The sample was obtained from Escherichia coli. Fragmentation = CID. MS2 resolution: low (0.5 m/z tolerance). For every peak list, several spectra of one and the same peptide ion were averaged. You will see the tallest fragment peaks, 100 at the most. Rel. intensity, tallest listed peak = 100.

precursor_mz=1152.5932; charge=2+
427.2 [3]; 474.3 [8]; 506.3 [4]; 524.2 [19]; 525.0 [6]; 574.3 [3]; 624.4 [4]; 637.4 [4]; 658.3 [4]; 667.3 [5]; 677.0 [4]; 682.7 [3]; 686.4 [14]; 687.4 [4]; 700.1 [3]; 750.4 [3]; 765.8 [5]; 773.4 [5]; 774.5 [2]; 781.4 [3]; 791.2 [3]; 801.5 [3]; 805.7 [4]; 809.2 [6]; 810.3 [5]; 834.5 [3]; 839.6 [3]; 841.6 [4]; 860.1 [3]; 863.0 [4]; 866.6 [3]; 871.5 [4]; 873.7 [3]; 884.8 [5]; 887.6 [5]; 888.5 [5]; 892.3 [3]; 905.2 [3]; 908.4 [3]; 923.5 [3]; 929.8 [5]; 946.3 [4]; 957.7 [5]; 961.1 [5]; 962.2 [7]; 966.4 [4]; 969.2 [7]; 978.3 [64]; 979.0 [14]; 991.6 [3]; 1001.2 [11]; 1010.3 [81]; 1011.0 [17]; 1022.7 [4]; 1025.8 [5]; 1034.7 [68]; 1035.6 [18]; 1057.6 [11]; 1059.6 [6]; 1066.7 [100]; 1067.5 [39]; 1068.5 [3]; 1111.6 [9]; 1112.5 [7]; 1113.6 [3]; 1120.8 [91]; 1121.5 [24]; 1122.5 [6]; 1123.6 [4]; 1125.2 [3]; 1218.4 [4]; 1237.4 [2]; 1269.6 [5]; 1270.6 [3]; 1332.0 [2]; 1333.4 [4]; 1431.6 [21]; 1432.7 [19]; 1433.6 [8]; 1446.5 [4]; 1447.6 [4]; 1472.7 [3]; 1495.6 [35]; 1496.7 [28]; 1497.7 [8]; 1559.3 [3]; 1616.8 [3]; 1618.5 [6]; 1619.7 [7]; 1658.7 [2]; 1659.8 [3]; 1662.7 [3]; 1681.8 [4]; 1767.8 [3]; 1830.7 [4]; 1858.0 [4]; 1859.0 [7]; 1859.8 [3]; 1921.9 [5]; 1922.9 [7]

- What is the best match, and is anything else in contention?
  GDLPPGSGKPEM(ox)YASDLVTLLK (99%)

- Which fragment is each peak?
  y4+ = 474.3; y6+ = 686.4; y7+ = 801.5; y11+ = 1269.6; y13+ = 1495.6; y16+ = 1767.8; y18+ = 1921.9; y19++ = 1010.3; y20++ = 1066.7; b7+ = 624.4; b18+ = 1830.7; y8-NH3+ = 871.5; y19-H2O++ = 1001.2; y20-H2O++ = 1057.6; a9+ = 781.4; y6+ iso1 = 687.4; y11+ iso1 = 1270.6; y13+ iso1 = 1496.7; y18+ iso1 = 1922.9

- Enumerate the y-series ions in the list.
  y4, y6, y7, y11, y13, y16, y18, y19 and y20.

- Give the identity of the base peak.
  The ion y20++ gives the peak at m/z 1066.7; it corresponds to the last 20 residues (LPPGSGKPEMYASDLVTLLK), charge 2+.

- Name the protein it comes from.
  5,10-methylenetetrahydrofolate reductase (metF, P0AEZ1), residues 119 to 140.